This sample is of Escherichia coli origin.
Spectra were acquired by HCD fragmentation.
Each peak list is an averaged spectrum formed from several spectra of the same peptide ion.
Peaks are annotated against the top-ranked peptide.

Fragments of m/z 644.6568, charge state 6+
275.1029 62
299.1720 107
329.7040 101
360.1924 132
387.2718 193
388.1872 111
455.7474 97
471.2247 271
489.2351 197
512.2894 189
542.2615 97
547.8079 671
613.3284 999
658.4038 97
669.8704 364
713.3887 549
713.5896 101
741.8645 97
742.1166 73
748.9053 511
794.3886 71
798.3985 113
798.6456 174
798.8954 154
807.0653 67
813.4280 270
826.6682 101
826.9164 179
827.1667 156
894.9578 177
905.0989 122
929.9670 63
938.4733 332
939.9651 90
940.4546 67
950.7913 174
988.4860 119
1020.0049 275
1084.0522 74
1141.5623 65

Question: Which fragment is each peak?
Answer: 387.2718 y3 +VIR | 658.4038 y5 +RD | 329.7040 y5++ | 455.7474 y7++ +HD | 512.2894 y8++ +L | 547.8079 y9++ +A | 613.3284 y10++ +M | 669.8704 y11++ +L | 713.3887 y12++ +S | 748.9053 y13++ +A | 813.4280 y14++ +E | 894.9578 y15++ +Y | 938.4733 y16++ +S | 1020.0049 y17++ +Y | 1084.0522 y18++ +K | 1141.5623 y19++ +D | 807.0653 y20+++ +H | 905.0989 y22+++ +YM | 950.7913 y23+++ +H | 988.4860 y24+++ +I | 275.1029 b2 +Q(pyro)Y | 388.1872 b3 +I | 489.2351 b4 +T | 929.9670 y16-NH3++ | 471.2247 b4-H2O | 542.2615 b5-H2O | 360.1924 a3 | 299.1720 int. ALN

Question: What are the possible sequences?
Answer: Q(pyro)YITALNIIHYMHDKYSYEASLMALHDRDVIR
Estimated confidence: high

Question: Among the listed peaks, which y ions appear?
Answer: y3, y5, y7, y8, y9, y10, y11, y12, y13, y14, y15, y16, y17, y18, y19, y20, y22, y23 and y24.

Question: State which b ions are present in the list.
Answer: b2, b3 and b4.

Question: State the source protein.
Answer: Formate acetyltransferase 1 (pflB, P09373), residues 490 to 521.

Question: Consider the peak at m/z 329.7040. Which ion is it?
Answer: The signal at m/z 329.7040 corresponds to y5++, namely the last 5 residues (RDVIR), charge 2+.